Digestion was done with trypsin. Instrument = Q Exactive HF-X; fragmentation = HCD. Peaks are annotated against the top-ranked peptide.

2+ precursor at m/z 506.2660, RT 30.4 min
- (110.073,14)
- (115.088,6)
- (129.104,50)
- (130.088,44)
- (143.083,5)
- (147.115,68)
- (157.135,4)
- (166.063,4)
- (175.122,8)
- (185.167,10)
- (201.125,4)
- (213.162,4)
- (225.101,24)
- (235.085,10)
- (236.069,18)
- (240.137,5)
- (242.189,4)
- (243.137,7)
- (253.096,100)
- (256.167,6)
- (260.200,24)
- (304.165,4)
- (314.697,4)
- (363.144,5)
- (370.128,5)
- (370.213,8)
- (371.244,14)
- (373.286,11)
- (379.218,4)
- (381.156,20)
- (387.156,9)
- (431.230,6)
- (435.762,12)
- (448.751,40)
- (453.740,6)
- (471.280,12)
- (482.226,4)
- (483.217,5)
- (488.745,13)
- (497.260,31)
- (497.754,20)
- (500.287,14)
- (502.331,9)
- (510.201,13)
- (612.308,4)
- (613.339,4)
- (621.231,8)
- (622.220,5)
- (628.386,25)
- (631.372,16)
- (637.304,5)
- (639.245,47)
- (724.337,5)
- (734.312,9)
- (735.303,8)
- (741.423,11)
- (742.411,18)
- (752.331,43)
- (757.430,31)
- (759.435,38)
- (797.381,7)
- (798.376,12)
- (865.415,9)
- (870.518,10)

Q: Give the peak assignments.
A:
  147.12 y1 +K
  260.20 y2 +L
  373.29 y3 +L
  502.33 y4 +E
  631.37 y5 +E
  759.44 y6 +Q
  448.75 y7++ +H
  253.10 b2 +DH
  381.16 b3 +Q
  510.20 b4 +E
  639.25 b5 +E
  752.33 b6 +L
  865.42 b7 +L
  129.10 y1-H2O
  130.09 y1-NH3
  242.19 y2-H2O
  741.42 y6-H2O
  742.41 y6-NH3
  235.09 b2-H2O
  363.14 b3-H2O
  621.23 b5-H2O
  622.22 b5-NH3
  734.31 b6-H2O
  735.30 b6-NH3
  225.10 a2
  724.34 a6
  497.26 p-H2O++
  497.75 p-NH3++
  243.14 int(EL)
  387.16 int(QEE)
  110.07 imm(H)

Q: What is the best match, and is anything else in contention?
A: DHQEELLK
Estimated probability: 99%

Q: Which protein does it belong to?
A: Lactoylglutathione lyase (KII88_05315, A0AB35FZ19, Leuconostoc gelidum), residues 64 to 71 (other genes whose proteins hold it: 2).

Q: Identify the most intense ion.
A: m/z 253.096 is assigned as b2, that is, the first 2 residues (DH), charge 1+.